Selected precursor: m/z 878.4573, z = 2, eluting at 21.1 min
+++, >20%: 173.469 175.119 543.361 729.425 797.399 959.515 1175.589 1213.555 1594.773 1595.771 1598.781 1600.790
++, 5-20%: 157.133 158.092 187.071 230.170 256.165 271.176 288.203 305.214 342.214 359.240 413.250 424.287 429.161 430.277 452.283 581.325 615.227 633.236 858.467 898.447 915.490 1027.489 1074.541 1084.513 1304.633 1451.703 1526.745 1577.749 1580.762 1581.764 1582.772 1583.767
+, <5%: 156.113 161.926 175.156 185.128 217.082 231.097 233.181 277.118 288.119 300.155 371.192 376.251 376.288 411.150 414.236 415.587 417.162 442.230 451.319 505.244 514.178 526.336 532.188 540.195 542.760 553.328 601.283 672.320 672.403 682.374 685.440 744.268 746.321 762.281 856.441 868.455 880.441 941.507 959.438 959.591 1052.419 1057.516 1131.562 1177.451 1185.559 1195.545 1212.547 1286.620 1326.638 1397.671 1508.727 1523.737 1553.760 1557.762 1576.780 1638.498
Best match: [+304.2054]-FETDTEGEIAAIR (prob. 0.99)
Modified residues: an iTRAQ 8-plex tag on the N-terminus
Elemental formula: C69[13C]7H122N19[15N]O27
Share of listed intensity explained: 60%
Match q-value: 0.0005
Source protein: C-1-tetrahydrofolate synthase, cytoplasmic (ADE3, P07245)
Position in protein: 771-783
Observed mass: 1754.900 Da
Order not fixed by the main ion series: none
Interpreted peaks:
mz,ion
175.12,y1
288.20,y2
359.24,y3
430.28,y4
543.36,y5
672.40,y6
729.43,y7
858.47,y8
959.52,y9
1074.54,y10
1175.59,y11
1304.63,y12
452.28,b1
581.33,b2
682.37,b3
797.40,b4
898.45,b5
1027.49,b6
1084.51,b7
1213.56,b8
1326.64,b9
1397.67,b10
158.09,y1-NH3
271.18,y2-NH3
342.21,y3-NH3
413.25,y4-NH3
526.34,y5-NH3
941.51,y9-H2O
1057.52,y10-NH3
1286.62,y12-H2O
880.44,b5-H2O
1195.55,b8-H2O
424.29,a1
553.33,a2
1185.56,a8
157.13,IA-CO internal
185.13,IA internal
187.07,EG internal
217.08,TD internal
231.10,ET internal
256.17,IAA internal
288.12,TEG internal
300.16,GEI internal
371.19,GEIA internal
417.16,TEGE internal
305.21,tag ion

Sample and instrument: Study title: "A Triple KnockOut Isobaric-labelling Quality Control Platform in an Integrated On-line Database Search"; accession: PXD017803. Taxon: Saccharomyces cerevisiae. enzyme=trypsin. Fragmentation was done with HCD.